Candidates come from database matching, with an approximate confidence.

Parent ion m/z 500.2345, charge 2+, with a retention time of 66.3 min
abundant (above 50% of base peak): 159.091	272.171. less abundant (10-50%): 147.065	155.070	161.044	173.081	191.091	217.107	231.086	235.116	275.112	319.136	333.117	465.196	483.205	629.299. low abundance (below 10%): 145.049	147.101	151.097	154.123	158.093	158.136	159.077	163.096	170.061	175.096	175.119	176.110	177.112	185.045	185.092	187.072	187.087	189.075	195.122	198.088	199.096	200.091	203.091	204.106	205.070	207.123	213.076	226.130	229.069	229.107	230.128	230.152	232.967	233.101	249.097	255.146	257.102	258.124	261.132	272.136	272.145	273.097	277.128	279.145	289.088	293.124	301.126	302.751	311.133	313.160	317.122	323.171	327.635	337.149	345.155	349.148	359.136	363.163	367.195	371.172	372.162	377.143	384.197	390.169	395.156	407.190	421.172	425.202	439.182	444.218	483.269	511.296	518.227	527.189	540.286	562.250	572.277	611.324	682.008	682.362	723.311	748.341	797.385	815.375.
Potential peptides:
1. [Acetyl]-AAWGQGDPR: 0.99
Theoretical neutral mass: 998.4570 Da | Error: -2.5 ppm | Share of listed intensity explained: 28% | Backbone bonds with an ion: 6 of 8 | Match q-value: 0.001 | Source protein: Activator of Hsp90 ATPase AHSA1-like N-terminal domain-containing protein (CHLRE_08g358539v5, A0A2K3DG66) | Precursor neutral mass: 998.454 Da | Stretches of unproven order: A1-A2, G6-D7
Peaks accounted for:
- 158.093: y1-NH3
- 159.091: imm(W)
- 175.119: y1
- 185.092: b2
- 255.146: y2-NH3
- 272.171: y2
- 371.172: b3
- 444.218: y4
- 572.277: y5
- 629.299: y6
- 815.375: y7

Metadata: The specimen is from Chlamydomonas reinhardtii. Proteolytic enzyme: trypsin. Fragmentation was carried out by HCD, with Q Exactive HF as the instrument.